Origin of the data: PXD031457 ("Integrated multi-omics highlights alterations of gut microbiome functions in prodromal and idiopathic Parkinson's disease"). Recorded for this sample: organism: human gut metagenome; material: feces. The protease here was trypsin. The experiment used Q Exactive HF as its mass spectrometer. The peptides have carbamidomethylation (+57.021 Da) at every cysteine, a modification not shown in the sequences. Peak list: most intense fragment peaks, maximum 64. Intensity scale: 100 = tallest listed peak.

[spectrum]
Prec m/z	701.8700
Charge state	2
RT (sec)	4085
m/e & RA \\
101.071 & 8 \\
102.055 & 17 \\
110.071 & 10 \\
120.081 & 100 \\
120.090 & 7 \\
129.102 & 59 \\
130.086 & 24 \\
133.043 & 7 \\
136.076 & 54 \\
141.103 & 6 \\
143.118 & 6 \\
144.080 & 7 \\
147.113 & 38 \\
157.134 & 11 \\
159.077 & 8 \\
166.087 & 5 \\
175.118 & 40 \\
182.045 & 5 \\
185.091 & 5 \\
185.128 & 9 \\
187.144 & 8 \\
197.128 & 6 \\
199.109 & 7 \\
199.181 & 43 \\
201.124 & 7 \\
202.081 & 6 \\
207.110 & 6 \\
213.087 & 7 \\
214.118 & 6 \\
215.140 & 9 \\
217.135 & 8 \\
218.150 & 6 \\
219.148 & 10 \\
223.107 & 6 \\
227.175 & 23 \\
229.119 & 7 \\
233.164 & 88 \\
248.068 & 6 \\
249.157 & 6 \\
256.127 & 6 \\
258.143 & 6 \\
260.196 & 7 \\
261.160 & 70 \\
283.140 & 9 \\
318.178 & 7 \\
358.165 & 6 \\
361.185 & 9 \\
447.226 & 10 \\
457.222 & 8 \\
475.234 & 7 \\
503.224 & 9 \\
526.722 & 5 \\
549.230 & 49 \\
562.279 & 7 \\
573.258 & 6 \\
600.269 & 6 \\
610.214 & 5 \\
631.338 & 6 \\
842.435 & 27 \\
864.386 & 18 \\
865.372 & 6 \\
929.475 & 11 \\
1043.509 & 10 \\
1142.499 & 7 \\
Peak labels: {"y1": 147.11, "y3": 318.18, "y4": 447.23, "y6": 631.34, "y8": 842.44, "y9": 929.48, "y10": 1043.51, "b2": 261.16, "y1-H2O": 129.10, "y1-NH3": 130.09, "a2": 233.16, "int. PNA": 283.14, "int. FVN": 361.19, "imm E": 102.06, "imm F": 120.08}
Ranked matches:
- LFVNSPNALEGNK (98%)
PTMs: none
Chemical formula: C62H99N17O20
Precursor mass error: +0.2 ppm
Matched intensity: 48%
Measured neutral mass: 1401.725 Da
Stretches of unproven order: L1-F2, P6-N7, A8-L9, G11-N12